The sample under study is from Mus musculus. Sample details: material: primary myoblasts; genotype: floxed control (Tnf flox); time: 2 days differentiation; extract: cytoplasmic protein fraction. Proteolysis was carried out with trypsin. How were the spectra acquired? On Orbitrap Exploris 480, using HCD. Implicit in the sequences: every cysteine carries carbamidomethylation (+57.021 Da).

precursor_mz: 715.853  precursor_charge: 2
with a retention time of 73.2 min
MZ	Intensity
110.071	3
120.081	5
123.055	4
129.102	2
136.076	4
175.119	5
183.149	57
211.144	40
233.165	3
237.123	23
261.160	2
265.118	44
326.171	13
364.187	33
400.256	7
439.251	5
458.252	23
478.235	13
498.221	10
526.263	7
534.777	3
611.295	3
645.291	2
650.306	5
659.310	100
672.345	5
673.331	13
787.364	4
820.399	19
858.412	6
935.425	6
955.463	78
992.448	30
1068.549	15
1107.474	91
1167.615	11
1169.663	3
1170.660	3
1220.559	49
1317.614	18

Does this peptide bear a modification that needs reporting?
No.

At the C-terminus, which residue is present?
It is arginine (R).

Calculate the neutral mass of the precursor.
The m/z less the proton mass (1.00728), all multiplied by 2, is 1429.691 Da.

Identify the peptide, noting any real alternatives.
1) IPIDGDFFSYTR (confidence 0.99)

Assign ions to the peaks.
y1 175.119 | y4 526.263 | y5 673.331 | y6 820.399 | y7 935.425 | y8 992.448 | y9 1107.474 | y10 1220.559 | y11 1317.614 | y11^2 659.310 | b2 211.144 | b4 439.251 | y11-18^2 650.306 | a2 183.149 | internal YT-28 237.123 | internal YT 265.118 | internal PID 326.171 | internal PIDGD 498.221 | internal PIDGDF 645.291 | imm(F) 120.081 | imm(Y) 136.076

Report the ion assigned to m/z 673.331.
m/z 673.331 represents y5, namely the last 5 residues (FSYTR), charge 1+.

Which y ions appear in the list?
y1, y4, y5, y6, y7, y8, y9, y10 and y11.